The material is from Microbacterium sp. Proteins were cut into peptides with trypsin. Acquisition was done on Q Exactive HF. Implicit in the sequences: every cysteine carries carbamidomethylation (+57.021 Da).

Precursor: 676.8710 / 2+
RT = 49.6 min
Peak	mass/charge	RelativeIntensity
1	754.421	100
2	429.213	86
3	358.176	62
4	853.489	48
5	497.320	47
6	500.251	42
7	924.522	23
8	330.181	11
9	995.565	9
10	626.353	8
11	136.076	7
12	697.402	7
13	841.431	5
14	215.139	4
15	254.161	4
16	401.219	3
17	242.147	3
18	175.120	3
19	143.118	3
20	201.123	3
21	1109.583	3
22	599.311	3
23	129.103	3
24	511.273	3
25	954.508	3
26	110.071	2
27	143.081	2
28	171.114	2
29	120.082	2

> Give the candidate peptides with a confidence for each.
(pyro)-QFVAAVGAEPRPK
Est. probability: 0.99
Close rivals: none close

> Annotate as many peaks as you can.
[(754.421, "y7+"), (429.213, "b4+"), (358.176, "b3+"), (853.489, "y8+"), (497.320, "y4+"), (500.251, "b5+"), (924.522, "y9+"), (330.181, "a3+"), (995.565, "y10+"), (697.402, "y6+"), (254.161, "int. PR"), (401.219, "a4+"), (143.118, "int. VA-CO"), (1109.583, "b11+"), (129.103, "y1-H2O+"), (143.081, "int. AA"), (171.114, "int. VA"), (120.082, "F immonium")]

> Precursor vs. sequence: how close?
Calculated m/z: 676.8697; error: +1.9 ppm.